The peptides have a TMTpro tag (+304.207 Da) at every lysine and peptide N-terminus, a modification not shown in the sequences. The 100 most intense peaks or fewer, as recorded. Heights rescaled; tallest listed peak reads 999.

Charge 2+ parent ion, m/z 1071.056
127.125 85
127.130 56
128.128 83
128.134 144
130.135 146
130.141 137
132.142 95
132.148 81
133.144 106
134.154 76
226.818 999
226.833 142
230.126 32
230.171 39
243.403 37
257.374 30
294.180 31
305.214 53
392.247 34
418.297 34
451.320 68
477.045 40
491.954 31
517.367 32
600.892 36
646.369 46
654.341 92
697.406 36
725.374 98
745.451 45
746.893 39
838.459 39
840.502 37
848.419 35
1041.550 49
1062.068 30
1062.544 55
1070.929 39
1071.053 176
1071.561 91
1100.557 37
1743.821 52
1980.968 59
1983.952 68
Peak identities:
ion	m/z
y1 +K	451.320
y6	1041.550
b1 +S	392.247
b3 +FD	654.341
b4 +A	725.374
b5 +L	838.459
b7 +FD	1100.557
precursor-NH3++	1062.544
precursor++	1071.053
tag ion	305.214
reporter ion	127.125
reporter ion	127.130
reporter ion	128.128
reporter ion	128.134
reporter ion	130.135
reporter ion	130.141
reporter ion	132.142
reporter ion	132.148
reporter ion	133.144
reporter ion	134.154
precursor++ 13C	1071.561
Interpretation: SFDALFDEEAFNK, probability 0.99
Elemental formula: C86[13C]14H147N17[15N]4O30
Monoisotopic mass: 2140.0974 Da
Explained intensity: 48%
Bond coverage: 6 of 12
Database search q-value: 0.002
Measured neutral mass: 2140.097 Da

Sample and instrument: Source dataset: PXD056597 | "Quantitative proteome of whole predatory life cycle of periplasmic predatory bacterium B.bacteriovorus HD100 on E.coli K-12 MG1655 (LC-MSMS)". Taxonomy: Bdellovibrio bacteriovorus HD100. Sample details: strain: HD100 and K-12 MG1655; material: cell pellet; genotype: wild type; medium: Ca/HEPES buffer. The peptides result from digestion with trypsin. MS instrument: Orbitrap Fusion Lumos.